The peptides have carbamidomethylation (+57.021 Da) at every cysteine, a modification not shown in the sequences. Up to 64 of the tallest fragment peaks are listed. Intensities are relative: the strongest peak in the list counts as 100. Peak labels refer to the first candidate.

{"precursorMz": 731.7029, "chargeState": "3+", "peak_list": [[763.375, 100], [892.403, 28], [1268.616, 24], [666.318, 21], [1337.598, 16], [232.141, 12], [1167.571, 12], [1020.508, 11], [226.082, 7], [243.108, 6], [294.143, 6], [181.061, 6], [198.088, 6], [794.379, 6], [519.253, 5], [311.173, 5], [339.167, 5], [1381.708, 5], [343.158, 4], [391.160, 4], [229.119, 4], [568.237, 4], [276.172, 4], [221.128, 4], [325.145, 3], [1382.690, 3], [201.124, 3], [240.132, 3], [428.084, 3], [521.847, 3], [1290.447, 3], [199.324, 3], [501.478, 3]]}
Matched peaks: 201.124 is ID-CO internal | 226.082 is b2-NH3 | 229.119 is ID internal | 232.141 is y2 | 243.108 is b2 | 276.172 is FK internal | 325.145 is y6-NH3²⁺ | 339.167 is b3-NH3 | 343.158 is NID internal | 519.253 is y5 | 568.237 is b5-NH3 | 666.318 is y6 | 763.375 is y7 | 794.379 is b7-H2O | 892.403 is y8 | 1020.508 is y9 | 1167.571 is y10 | 1268.616 is y11 | 1381.708 is y12
Suggested sequence: QNIDNVQITFKEPFGTEGR [99%]
Elemental formula: C96H149N27O32 | Calculated mass: 2192.0862 Da | Precursor error: +0.3 ppm | Matched intensity: 80% | Bond coverage: 10 of 18 | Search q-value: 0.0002 | Protein: Glucose-6-phosphate 1-dehydrogenase (BJF96_g4706, A0A2J8CK83) | Location: 215-233 | Organism: Verticillium dahliae | Precursor neutral mass: 2192.087 Da | Stretches of unproven order: Q1-N2, I3-Q7, G15-E17, G18-R19

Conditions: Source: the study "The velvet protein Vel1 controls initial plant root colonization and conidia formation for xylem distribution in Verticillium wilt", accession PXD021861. Sampled organism(s): Verticillium dahliae JR2. Sample details: strain: JR2; material: mycelium; medium: potato dextrose medium; time: 72 h growth; extract: GFP-Trap affinity pull-down. Protein digestion was performed with trypsin. MS/MS acquired on Q Exactive HF. Where isotope peaks gave a fragment's charge, it was converted to its singly charged m/z.